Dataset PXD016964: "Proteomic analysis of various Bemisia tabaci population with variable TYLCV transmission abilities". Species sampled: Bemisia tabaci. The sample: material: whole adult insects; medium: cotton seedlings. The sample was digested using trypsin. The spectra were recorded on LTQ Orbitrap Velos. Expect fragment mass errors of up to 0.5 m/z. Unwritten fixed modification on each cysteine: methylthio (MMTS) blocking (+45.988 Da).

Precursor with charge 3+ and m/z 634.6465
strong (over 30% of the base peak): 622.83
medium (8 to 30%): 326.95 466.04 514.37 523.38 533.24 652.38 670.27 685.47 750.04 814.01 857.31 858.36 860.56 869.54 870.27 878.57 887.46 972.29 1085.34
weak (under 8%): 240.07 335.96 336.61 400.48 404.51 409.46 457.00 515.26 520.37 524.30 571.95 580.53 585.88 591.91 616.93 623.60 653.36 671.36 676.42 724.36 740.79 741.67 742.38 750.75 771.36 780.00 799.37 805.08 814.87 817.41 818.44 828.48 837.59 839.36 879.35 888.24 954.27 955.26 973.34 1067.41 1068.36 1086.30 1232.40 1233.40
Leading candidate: EVDRLEDDLFHEKEK - 99%
PTMs: none
Elemental formula: C82H128N22O30
Share of listed intensity explained: 54%
Bond coverage: 11 of 14
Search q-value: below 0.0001
Protein: Tropomyosin-1 (A0A7S5LK41)
Position in protein: 252-266
Peak annotations: 466.04 is y7++, 514.37 is y8-H2O++ or y12-H2O+++, 523.38 is y8++, 533.24 is y4, 616.93 is b10++, 652.38 is y5-H2O, 653.36 is y5-H2O isotope, 670.27 is y5, 671.36 is y5 isotope, 685.47 is b11++, 724.36 is b6-H2O, 742.38 is b6, 750.04 is b12++, 780.00 is y12++, 799.37 is y6-H2O, 814.01 is b13++, 817.41 is y6, 818.44 is y6 isotope, 837.59 is y13++, 839.36 is b7-H2O, 857.31 is b7, 858.36 is b7 isotope, 869.54 is b14-H2O++, 878.57 is b14++, 972.29 is b8, 973.34 is b8 isotope, 1067.41 is b9-H2O, 1068.36 is b9-H2O isotope, 1085.34 is b9, 1086.30 is b9 isotope, 1232.40 is b10, 1233.40 is b10 isotope